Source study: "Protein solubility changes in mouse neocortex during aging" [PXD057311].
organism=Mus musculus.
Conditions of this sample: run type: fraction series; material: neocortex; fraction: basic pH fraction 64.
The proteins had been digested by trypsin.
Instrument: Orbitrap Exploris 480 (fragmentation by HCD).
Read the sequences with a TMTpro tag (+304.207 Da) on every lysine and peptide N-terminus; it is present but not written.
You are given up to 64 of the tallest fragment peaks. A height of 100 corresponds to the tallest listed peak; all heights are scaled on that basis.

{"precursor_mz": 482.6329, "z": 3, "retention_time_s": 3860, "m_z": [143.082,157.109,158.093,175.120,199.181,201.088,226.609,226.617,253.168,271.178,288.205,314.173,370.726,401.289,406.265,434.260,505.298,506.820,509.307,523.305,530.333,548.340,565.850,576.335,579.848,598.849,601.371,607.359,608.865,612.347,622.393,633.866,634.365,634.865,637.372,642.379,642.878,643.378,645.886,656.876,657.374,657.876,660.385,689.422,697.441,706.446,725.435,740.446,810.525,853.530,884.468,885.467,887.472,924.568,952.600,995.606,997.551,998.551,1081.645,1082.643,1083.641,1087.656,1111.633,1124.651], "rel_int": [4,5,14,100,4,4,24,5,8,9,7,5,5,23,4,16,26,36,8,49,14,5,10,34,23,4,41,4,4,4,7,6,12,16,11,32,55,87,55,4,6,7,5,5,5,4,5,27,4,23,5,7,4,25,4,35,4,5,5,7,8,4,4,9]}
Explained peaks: 175.120 y1, 288.205 y2, 401.289 y3, 530.333 y4, 601.371 y5, 506.820 y9(2+), 434.260 b1, 505.298 b2, 576.335 b3, 689.422 b4, 523.305 b7(2+), 579.848 b8(2+), 157.109 y1-H2O, 158.093 y1-NH3, 271.178 y2-NH3, 740.446 y6-NH3, 370.726 y6-NH3(2+), 853.530 y7-NH3, 924.568 y8-NH3, 995.606 y9-NH3, 406.265 a1, 548.340 a3, 143.082 int(AA), 201.088 int(AE), 314.173 int(AEL)
Leading candidate: EAALRAELIR 0.99
Mods: only the fixed ones
Calculated monoisotopic mass: 1444.8687 Da
Matched intensity: 54%
Source protein: Spectrin beta chain (Sptbn4, Q8VIE5)
Protein positions: 415-424
Precursor neutral mass: 1444.877 Da
Order taken from the database: none